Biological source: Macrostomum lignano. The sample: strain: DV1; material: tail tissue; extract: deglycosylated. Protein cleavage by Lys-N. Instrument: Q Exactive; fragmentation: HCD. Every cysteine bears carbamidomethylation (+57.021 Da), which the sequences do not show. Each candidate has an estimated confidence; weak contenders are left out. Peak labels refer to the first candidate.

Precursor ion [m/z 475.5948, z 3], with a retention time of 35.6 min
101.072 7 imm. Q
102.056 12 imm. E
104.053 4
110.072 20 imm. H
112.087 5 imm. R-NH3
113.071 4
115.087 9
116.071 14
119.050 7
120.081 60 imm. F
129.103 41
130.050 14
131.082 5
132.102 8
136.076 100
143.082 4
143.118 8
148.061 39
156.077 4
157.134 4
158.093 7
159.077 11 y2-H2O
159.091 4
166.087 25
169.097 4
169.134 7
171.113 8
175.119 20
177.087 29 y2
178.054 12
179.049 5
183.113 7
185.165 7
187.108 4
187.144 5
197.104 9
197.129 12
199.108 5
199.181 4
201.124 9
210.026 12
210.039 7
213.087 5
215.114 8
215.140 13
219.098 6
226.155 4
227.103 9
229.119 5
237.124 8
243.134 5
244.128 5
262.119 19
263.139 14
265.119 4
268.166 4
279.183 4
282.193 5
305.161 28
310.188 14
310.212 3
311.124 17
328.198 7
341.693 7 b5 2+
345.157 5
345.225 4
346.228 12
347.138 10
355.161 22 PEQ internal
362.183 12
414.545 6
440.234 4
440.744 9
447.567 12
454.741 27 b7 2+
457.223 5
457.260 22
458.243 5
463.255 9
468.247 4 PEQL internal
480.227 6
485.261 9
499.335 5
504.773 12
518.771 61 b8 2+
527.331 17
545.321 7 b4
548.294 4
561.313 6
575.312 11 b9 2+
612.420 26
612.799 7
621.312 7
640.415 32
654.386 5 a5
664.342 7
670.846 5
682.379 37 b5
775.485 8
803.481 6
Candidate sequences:
1. RQLFHPEQLVTG (0.99)
Precursor mass error: +3.8 ppm | Backbone bonds with an ion: 6 of 11 | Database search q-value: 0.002